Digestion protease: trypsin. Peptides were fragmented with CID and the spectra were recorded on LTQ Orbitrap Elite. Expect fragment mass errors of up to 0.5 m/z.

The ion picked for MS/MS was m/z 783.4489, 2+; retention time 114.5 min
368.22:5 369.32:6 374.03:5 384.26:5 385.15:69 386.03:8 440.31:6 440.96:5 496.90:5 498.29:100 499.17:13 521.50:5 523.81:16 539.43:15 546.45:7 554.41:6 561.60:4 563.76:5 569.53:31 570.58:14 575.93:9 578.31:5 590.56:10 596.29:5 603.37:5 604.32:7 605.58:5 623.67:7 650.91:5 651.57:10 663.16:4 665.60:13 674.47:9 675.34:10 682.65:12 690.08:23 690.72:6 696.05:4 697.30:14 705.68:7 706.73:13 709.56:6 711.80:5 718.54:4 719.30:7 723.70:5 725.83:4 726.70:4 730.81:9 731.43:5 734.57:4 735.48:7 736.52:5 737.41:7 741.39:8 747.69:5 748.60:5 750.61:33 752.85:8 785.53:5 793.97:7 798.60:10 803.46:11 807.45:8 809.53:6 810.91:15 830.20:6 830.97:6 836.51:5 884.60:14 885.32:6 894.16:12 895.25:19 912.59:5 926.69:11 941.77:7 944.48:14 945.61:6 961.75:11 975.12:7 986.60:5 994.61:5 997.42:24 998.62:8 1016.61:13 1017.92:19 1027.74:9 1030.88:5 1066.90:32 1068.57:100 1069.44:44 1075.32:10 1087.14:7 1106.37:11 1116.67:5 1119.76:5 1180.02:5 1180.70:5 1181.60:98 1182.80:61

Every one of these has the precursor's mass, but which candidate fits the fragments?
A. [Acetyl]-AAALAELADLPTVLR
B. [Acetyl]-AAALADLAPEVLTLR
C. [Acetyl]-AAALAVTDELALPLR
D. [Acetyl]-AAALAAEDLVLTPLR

Option: C; peptide: [Acetyl]-AAALAVTDELALPLR. Number of matched b and y ions: 10 for A, 6 for B, 15 for C and 7 for D.

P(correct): 99%
Peak annotations: 368.22 y(3)-NH3; 369.32 b(4); 385.15 y(3); 386.03 y(3) iso1; 440.31 b(5); 498.29 y(4); 499.17 y(4) iso1; 539.43 b(6); 569.53 y(5); 570.58 y(5) iso1; 682.65 y(6) or y(13)-H2O 2+; 737.41 b(8)-H2O; 884.60 b(9); 926.69 y(8); 997.42 b(10); 1027.74 y(9); 1068.57 b(11); 1069.44 b(11) iso1; 1181.60 b(12); 1182.80 b(12) iso1